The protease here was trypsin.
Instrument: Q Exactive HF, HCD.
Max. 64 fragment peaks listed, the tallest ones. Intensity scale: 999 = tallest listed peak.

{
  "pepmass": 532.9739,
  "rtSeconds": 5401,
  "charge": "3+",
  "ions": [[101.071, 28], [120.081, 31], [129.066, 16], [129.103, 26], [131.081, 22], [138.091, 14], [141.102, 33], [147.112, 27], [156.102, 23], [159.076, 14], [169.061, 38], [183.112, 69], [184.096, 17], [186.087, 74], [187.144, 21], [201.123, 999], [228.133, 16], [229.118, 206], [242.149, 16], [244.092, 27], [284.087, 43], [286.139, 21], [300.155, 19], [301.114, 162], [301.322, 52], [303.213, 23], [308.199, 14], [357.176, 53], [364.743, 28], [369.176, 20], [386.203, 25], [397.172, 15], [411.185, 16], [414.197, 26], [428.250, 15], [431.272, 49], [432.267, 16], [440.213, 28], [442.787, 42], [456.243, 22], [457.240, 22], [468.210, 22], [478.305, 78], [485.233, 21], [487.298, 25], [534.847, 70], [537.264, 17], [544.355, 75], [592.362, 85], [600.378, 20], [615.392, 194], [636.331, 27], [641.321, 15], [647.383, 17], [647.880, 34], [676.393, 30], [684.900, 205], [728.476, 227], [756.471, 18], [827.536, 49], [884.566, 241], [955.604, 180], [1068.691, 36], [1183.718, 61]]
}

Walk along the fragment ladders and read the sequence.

Charge 3+ and m/z 532.9739 put the neutral mass of the precursor at 1595.900 Da.

y ions: C-terminus first, starting mass water plus a proton (19.018):
y1 147.112: +128.094 = K
y2 303.213: +156.101 = R
y3 431.272: +128.059 = Q
y4 544.355: +113.083 = L/I
y5 615.392: +71.037 = A
y6 728.476: +113.084 = L/I
y? 884.566: +156.090 = a mass that would fit R, or G + V
y? 955.604: +71.038 = A
y? 1068.691: +113.087 = L/I
y? 1183.718: +115.027 = D
Last y ion to whole peptide (MH+): 413.19 = a gap, left open

b series, N-terminal residue first, counted from a proton (1.007):
b2 229.118: +228.111 = a mass that would fit D + L/I, or E + V, or M + P
b3 286.139: +57.021 = G
b4 414.197: +128.058 = Q

From these steps alone: [228.111 Da]GQDLA[156.090 Da]LALQRK. L = Leu or Ile.

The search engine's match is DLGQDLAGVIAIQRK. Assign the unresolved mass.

228.111 Da is DL, whose residues add up to 228.111.
156.090 Da is GV, whose residues add up to 156.090.
Calculated mass 1595.900 Da; observed 1595.900 Da.

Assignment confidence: 0.99
Ions assigned: 101.071 Q immonium, 129.066 AG internal, 129.103 y1-H2O, 147.112 y1, 186.087 GQ internal, 201.123 a2, 228.133 AGV internal, 229.118 b2, 242.149 IQ internal, 244.092 QD internal, 286.139 b3, 300.155 DLA internal, 301.114 GQD internal, 303.213 y2, 308.199 y5^2, 357.176 QDL internal, 364.743 y6^2, 386.203 a4, 397.172 b4-NH3, 414.197 b4, 431.272 y3, 442.787 y8^2, 478.305 y9^2, 534.847 y10^2, 544.355 y4, 592.362 y11^2, 615.392 y5, 647.383 y12-H2O^2, 647.880 y12-NH3^2, 676.393 y13-NH3^2, 684.900 y13^2, 728.476 y6, 884.566 y8, 955.604 y9, 1068.691 y10, 1183.718 y11